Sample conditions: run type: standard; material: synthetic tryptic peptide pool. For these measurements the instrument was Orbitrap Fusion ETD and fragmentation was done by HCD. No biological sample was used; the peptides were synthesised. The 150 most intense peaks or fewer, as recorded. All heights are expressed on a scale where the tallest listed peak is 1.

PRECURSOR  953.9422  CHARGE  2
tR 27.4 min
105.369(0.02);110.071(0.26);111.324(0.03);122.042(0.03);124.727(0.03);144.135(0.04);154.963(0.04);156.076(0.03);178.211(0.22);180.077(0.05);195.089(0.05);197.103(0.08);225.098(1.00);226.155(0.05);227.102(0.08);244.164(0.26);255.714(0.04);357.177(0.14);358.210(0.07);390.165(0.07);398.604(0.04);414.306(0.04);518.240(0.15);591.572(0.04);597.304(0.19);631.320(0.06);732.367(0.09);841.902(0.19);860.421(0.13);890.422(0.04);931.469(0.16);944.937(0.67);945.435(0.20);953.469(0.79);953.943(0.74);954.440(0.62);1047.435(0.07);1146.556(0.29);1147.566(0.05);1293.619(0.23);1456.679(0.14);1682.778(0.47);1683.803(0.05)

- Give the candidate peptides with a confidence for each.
  HSPEYFSQAQTLC(+57.02)NPK (very strong, 99%)

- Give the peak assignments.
  y2+: 244.164
y3+: 358.210
y4+: 518.240
y5+: 631.320
y6+: 732.367
y7+: 860.421
y8+: 931.469
y10+: 1146.556
y11+: 1293.619
y12+: 1456.679
y14+: 1682.778
y14++: 841.902
b2+: 225.098
b9+: 1047.435
y2-H2O+: 226.155
a2+: 197.103
parent-H2O++: 944.937
parent++: 953.943
internal-PE: 227.102
internal-PEY: 390.165
imm. H: 110.071
parent-H2O++ 13C: 945.435
parent++ 13C: 954.440
y10+ 13C: 1147.566
y14+ 13C: 1683.803

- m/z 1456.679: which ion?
  Ion y12+ is the peak at m/z 1456.679: the last 12 residues (YFSQAQTLCNPK), charge 1+.

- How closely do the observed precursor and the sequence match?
  The calculated value is m/z 953.9412, and the resulting error is +1.0 ppm.

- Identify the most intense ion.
  Ion b2+ is the peak at m/z 225.098: the first 2 residues (HS), charge 1+.

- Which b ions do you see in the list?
  b2 and b9.